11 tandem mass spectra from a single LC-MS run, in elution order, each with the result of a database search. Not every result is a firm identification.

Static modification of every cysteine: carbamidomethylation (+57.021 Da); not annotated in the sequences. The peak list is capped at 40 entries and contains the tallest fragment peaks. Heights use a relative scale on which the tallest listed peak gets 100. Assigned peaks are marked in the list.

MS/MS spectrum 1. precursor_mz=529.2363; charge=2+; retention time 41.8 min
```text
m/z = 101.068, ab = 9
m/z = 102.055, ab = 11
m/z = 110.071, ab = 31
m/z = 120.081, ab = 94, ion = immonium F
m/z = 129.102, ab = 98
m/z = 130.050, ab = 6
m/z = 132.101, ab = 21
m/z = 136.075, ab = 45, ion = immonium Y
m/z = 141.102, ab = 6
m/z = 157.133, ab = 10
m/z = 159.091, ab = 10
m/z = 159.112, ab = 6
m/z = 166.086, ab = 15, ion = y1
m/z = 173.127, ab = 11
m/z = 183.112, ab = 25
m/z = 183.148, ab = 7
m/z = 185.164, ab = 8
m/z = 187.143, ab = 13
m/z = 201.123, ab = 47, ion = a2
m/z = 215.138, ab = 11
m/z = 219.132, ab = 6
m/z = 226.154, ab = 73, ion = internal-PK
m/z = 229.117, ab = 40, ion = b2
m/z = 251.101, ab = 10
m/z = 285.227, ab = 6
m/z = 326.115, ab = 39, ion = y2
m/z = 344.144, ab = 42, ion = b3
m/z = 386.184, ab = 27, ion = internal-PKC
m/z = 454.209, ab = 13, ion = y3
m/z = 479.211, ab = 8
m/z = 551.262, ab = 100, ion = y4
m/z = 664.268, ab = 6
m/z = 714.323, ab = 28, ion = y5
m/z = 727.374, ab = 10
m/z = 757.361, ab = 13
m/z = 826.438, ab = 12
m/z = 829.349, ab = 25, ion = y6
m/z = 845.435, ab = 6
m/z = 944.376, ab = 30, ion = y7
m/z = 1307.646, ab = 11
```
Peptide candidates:
1) LDDYPKCF | 99%
Monoisotopic mass: 1056.4586 Da; Precursor mass error: -0.6 ppm; Matched intensity: 62%; Taxon: Mus musculus; Observed mass: 1056.458 Da

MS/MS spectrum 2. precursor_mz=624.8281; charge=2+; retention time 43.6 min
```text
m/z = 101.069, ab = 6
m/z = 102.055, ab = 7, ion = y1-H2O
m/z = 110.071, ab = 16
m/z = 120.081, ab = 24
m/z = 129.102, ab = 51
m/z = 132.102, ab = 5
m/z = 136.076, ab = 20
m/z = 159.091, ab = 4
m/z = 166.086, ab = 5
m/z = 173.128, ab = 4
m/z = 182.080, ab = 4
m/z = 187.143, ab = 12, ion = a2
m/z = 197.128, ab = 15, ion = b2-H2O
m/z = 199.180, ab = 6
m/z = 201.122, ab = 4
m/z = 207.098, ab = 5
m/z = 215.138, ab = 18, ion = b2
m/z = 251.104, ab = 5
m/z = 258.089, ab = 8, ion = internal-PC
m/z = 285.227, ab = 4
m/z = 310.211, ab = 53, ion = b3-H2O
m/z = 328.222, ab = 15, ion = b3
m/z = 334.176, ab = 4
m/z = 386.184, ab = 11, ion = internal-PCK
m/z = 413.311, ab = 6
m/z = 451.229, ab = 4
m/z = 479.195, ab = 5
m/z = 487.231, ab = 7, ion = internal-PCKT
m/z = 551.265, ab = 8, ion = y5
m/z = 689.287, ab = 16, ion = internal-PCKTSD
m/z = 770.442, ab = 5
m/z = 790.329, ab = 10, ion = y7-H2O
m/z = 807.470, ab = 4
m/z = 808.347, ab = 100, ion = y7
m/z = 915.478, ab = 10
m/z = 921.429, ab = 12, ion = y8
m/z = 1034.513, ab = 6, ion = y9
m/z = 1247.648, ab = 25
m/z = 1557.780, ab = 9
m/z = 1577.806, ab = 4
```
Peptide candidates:
1) LTLLPCKTSDT | 90%
Monoisotopic mass: 1247.6431 Da; Precursor mass error: -1.2 ppm; Matched intensity: 55%; Taxon: Mus musculus; Observed mass: 1247.642 Da

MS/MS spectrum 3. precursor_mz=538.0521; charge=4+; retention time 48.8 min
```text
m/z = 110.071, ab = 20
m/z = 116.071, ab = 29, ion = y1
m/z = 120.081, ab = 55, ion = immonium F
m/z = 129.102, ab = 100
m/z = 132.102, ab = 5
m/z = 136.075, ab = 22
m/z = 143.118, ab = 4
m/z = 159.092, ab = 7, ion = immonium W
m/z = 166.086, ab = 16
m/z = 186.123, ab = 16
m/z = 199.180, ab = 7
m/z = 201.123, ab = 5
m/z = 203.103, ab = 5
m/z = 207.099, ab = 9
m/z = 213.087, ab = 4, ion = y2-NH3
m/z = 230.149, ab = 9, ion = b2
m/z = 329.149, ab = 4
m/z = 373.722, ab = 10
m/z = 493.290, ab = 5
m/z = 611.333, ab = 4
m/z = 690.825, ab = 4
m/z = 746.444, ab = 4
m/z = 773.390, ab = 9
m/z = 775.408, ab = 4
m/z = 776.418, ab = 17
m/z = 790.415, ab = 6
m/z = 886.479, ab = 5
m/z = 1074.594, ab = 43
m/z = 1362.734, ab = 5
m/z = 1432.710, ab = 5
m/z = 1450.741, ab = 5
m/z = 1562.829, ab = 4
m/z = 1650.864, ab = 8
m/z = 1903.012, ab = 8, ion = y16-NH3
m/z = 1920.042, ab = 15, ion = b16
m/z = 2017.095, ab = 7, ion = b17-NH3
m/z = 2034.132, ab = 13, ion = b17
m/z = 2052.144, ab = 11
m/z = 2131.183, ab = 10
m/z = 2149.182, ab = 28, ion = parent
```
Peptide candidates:
1) TKLIKFTNWIKDTMAKNP | 60%
Observed mass: 2148.179 Da

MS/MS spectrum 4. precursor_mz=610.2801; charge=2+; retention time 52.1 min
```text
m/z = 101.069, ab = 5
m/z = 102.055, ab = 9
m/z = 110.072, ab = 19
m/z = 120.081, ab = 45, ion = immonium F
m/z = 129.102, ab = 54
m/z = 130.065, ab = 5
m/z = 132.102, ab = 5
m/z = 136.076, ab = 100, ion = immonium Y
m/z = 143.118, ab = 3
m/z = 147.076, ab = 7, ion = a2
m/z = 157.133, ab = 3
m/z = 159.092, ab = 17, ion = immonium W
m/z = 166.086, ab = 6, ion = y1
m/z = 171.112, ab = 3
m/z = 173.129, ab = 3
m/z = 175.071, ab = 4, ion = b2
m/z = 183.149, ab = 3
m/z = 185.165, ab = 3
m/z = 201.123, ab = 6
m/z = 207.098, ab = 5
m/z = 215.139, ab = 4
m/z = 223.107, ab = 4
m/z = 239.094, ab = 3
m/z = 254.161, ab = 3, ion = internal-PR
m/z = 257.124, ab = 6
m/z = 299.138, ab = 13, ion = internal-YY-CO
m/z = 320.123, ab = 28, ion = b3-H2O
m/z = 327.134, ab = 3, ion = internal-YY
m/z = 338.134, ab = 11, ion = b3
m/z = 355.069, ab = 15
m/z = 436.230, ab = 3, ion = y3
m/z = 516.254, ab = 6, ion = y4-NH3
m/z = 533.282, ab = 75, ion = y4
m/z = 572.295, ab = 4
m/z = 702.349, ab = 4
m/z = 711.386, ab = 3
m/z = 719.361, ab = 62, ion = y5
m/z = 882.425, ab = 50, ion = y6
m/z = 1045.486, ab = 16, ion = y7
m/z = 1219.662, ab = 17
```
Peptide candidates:
1) SSYYWPRNF | 98%
Monoisotopic mass: 1218.5458 Da; Precursor mass error: -0.1 ppm; Matched intensity: 71%; Taxon: Mus musculus; Observed mass: 1218.546 Da

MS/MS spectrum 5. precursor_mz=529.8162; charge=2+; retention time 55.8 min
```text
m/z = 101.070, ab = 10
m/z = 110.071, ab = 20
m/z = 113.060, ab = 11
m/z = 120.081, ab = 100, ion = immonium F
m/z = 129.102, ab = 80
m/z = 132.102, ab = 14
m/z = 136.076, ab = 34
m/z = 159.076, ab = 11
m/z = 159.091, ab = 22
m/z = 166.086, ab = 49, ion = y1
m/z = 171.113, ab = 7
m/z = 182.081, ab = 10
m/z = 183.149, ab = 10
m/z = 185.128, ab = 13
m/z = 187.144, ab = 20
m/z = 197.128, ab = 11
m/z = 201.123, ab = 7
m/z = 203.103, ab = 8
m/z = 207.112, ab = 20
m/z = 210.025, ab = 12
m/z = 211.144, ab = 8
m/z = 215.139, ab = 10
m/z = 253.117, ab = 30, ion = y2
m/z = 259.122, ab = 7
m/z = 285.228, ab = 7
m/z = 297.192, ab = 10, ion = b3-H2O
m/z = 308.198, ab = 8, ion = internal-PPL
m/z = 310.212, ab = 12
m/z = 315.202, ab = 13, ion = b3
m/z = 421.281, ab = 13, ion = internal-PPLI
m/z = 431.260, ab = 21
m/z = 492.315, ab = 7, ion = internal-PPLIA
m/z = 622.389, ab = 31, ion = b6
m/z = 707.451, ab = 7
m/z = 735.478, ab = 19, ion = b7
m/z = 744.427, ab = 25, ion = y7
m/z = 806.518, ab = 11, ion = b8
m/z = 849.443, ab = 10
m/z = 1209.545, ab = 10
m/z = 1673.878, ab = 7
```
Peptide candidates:
1) SKVPPLIASF | 95%
Monoisotopic mass: 1057.6172 Da; Precursor mass error: +0.6 ppm; Matched intensity: 43%; Taxon: Mus musculus; Observed mass: 1057.618 Da

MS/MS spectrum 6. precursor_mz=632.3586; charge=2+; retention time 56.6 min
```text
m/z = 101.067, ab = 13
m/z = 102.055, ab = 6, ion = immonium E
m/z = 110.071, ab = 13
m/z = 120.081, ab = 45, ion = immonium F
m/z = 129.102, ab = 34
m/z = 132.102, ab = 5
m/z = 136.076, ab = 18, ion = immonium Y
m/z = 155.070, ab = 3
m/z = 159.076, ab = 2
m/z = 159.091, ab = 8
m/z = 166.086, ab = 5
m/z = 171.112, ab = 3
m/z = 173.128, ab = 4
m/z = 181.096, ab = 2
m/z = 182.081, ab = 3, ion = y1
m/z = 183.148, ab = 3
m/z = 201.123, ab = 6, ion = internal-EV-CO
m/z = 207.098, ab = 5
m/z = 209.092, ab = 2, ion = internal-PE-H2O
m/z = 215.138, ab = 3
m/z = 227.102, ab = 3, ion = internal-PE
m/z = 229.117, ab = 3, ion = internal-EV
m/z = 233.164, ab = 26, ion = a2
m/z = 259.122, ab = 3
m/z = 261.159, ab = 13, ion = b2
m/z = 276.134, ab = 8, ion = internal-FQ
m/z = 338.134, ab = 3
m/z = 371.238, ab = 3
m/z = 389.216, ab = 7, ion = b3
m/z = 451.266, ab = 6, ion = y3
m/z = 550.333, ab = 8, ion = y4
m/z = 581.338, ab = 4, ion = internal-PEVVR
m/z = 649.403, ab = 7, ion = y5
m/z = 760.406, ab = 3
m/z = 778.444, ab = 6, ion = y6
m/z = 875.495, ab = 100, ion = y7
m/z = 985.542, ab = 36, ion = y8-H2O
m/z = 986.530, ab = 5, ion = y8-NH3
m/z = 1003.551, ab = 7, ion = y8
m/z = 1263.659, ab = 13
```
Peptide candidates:
1) LFQPEVVRIY | 99%
Monoisotopic mass: 1262.7023 Da; Precursor mass error: +0.3 ppm; Matched intensity: 72%; Observed mass: 1262.703 Da

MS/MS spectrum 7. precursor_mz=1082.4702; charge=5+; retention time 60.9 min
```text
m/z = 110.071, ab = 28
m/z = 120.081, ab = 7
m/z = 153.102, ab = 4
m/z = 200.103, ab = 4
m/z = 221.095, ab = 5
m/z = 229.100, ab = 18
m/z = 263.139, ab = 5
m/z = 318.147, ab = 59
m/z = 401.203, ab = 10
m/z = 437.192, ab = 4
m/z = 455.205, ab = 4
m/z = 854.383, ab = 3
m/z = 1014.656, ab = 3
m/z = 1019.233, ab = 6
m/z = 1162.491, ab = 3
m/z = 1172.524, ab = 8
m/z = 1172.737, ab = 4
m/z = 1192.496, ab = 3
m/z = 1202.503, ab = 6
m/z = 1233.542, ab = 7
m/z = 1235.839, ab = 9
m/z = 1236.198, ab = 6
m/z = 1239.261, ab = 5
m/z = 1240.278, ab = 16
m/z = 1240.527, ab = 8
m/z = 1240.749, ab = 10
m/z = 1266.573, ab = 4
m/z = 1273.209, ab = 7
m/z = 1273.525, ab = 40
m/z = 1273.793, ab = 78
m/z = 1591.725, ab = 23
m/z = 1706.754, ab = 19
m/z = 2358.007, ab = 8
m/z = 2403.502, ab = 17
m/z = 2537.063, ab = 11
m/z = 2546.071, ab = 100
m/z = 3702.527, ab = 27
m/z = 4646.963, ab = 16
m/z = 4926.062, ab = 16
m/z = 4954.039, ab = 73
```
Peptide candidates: no peptide assigned
Observed mass: 5407.315 Da

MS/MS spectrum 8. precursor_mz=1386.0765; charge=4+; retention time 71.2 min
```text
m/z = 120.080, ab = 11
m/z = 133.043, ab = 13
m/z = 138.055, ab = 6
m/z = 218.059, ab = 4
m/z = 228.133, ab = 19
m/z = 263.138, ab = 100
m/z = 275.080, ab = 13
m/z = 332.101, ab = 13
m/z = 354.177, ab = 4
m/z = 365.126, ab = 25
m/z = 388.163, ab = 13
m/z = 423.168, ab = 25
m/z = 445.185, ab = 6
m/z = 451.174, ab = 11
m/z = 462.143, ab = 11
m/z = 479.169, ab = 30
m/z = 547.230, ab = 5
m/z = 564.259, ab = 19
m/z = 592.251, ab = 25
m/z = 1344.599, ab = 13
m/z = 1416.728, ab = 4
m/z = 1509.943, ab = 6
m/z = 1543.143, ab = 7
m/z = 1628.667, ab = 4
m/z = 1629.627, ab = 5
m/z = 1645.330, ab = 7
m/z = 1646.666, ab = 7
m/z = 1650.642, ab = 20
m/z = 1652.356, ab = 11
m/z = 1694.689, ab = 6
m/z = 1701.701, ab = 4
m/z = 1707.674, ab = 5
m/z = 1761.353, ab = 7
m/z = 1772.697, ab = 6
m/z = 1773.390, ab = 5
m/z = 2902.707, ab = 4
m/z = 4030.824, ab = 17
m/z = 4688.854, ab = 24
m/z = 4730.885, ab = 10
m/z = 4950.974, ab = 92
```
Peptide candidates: unknown
Observed mass: 5540.277 Da

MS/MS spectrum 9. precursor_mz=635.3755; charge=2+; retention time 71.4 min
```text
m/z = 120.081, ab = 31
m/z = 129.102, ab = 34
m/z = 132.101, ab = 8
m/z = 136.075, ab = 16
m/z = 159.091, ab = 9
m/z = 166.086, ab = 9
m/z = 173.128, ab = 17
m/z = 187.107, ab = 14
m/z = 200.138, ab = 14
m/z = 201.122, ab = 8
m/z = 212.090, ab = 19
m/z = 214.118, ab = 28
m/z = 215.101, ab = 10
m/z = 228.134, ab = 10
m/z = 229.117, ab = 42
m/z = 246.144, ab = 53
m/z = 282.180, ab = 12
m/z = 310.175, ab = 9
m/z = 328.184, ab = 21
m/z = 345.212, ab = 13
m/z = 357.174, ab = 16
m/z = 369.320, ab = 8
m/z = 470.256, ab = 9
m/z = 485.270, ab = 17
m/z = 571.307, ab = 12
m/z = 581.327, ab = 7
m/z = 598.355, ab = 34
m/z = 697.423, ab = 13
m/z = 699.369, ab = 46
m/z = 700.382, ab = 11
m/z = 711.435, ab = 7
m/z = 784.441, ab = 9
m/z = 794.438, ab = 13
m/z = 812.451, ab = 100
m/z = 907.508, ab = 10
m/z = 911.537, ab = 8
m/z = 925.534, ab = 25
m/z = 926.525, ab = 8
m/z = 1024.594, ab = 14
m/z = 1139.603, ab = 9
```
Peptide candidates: none found
Observed mass: 1268.736 Da

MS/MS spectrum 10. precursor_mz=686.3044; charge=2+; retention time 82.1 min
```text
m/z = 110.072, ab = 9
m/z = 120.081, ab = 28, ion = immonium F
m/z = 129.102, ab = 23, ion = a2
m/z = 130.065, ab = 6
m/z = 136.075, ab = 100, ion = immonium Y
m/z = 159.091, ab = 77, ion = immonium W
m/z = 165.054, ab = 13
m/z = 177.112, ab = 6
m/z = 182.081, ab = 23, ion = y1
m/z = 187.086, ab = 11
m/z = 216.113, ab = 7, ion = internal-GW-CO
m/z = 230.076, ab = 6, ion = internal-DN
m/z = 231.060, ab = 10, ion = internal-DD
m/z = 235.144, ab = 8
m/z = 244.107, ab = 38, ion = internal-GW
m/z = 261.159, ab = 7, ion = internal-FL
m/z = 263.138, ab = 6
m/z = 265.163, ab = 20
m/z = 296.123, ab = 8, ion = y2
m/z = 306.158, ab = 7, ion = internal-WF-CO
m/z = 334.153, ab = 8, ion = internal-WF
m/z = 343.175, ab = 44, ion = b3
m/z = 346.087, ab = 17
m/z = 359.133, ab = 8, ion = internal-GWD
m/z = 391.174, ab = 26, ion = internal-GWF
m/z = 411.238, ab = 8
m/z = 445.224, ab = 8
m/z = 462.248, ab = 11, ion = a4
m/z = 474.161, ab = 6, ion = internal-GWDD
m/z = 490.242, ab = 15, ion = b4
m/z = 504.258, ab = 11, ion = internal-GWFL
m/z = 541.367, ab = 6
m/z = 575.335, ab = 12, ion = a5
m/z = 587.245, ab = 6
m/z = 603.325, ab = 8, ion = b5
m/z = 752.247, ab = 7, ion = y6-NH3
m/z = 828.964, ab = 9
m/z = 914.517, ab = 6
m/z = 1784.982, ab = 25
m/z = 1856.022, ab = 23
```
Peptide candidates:
1) VGWFLGWDDNY | 95%
Monoisotopic mass: 1370.5932 Da; Precursor mass error: +0.8 ppm; Matched intensity: 73%; Observed mass: 1370.594 Da

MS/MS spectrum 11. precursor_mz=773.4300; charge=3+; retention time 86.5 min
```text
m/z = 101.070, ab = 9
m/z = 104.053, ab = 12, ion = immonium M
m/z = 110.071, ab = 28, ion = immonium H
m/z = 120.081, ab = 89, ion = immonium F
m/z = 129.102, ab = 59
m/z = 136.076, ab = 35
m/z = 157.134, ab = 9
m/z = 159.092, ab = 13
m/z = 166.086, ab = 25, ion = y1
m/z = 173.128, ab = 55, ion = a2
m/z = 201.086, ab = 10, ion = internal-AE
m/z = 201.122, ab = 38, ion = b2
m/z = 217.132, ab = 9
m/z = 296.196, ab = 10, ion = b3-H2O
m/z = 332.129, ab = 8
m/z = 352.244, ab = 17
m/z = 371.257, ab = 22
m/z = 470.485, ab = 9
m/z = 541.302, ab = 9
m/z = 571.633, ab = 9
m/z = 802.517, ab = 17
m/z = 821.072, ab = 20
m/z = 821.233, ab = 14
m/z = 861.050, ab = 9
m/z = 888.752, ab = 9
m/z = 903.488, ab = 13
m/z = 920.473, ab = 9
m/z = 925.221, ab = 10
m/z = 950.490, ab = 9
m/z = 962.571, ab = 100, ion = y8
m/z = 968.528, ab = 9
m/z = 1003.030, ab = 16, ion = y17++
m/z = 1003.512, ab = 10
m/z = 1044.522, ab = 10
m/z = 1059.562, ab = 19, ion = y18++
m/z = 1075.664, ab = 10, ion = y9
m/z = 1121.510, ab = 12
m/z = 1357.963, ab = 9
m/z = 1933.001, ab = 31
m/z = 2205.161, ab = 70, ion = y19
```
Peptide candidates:
1) ISIAEMFLSNHIPLRIGFIF | 90%
Monoisotopic mass: 2317.2657 Da; Precursor mass error: +1.1 ppm; Matched intensity: 55%; Taxon: Mus musculus; Observed mass: 2317.268 Da

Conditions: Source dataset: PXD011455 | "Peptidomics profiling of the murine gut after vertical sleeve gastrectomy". This one is from Mus musculus. The sample: extract: 80% acetonitrile supernatant, HLB solid phase extraction, reduced and alkylated peptides. Note that the peptides were measured with no protease digestion. Instrument used: Q Exactive.